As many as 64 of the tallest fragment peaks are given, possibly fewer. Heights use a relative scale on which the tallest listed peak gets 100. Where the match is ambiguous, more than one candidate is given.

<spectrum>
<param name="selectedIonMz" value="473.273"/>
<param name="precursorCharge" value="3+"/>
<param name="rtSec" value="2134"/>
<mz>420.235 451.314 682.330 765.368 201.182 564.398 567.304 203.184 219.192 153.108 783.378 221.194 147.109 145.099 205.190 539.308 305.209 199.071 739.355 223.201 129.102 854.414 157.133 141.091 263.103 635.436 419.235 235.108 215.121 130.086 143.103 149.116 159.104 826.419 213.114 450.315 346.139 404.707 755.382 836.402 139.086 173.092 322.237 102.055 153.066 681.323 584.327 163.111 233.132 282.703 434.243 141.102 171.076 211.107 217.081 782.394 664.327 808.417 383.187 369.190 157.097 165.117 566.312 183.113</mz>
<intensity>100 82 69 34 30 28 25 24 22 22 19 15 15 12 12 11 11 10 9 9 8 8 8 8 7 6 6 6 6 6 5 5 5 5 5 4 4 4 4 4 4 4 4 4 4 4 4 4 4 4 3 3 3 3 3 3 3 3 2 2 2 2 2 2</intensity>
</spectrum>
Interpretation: [+304.2054]-DFDTALK[+304.2054]
Confidence: high, 99%
Modified residues: an iTRAQ 8-plex tag on the N-terminus and an iTRAQ 8-plex tag on K7
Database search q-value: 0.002
Precursor neutral mass: 1416.797 Da
Peak annotations:
- b1, 420.235
- y1, 451.314
- b3, 682.330
- b4-18, 765.368
- y2, 564.398
- b2, 567.304
- b4, 783.378
- a2, 539.308
- intact tag, 305.209
- internal DT-18, 199.071
- b5, 854.414
- internal FD, 263.103
- y3, 635.436
- internal FD-28, 235.108
- a5, 826.419
- a4, 755.382
- b5-18, 836.402
- internal TA, 173.092
- y2^2, 282.703
- internal DT, 217.081

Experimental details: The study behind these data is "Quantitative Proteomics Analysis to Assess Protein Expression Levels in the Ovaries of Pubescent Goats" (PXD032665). In terms of species, the sample is from Capra hircus. Conditions of this sample: strain: Anhui white goat; material: ovary; itraq mix: prepubertal and pubertal ovaries. The protease here was trypsin. The mass spectrometer was Q Exactive HF.